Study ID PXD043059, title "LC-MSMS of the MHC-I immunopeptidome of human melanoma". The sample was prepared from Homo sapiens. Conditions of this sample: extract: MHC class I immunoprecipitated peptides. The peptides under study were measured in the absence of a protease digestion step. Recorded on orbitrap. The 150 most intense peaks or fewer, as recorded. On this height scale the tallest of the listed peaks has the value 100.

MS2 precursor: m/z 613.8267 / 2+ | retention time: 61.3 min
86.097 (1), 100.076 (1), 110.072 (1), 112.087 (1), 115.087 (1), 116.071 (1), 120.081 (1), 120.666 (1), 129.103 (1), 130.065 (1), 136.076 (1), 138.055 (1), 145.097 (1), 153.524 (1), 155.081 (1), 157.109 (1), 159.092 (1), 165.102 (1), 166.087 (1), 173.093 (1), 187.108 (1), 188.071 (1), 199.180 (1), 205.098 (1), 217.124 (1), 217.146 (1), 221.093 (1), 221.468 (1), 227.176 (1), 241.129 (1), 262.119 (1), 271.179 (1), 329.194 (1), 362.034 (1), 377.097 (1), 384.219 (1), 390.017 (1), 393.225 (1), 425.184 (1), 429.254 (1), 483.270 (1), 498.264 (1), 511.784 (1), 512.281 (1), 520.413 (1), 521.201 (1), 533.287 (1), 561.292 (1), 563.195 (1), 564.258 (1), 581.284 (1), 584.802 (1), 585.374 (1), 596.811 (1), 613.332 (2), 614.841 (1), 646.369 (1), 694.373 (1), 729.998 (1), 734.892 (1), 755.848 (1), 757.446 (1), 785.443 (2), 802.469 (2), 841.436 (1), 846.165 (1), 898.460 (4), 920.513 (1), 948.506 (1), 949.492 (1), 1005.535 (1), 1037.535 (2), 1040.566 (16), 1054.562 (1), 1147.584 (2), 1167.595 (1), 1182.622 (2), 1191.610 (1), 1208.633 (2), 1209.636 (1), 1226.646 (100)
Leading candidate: ATRGFIRYGW
Confidence: 90%
PTMs: none
Calculated monoisotopic mass: 1225.6356 Da
Precursor error: +2.6 ppm
Bond coverage: 8 of 9
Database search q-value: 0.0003
Protein: Complex I assembly factor TIMMDC1, mitochondrial (TIMMDC1, Q9NPL8)
Location: 127-136
Measured neutral mass: 1225.639 Da
Order not fixed by the main ion series: A1-T2
Labelled peaks: 86.097 immonium L/I, 112.087 immonium R-NH3, 120.081 immonium F, 136.076 immonium Y, 145.097 a2+, 155.081 b2-H2O+, 159.092 immonium W, 173.093 b2+, 205.098 y1+, 262.119 y2+, 329.194 b3+, 393.225 b7-NH3++, 425.184 y3+, 483.270 b8++, 511.784 b9++, 533.287 b5+, 564.258 y4-NH3+, 581.284 y4+, 646.369 b6+, 694.373 y5+, 785.443 b7-NH3+, 802.469 b7+, 841.436 y6+, 898.460 y7+, 948.506 b8-NH3+, 1005.535 b9-NH3+, 1037.535 y8-NH3+, 1054.562 y8+, 1226.646 p+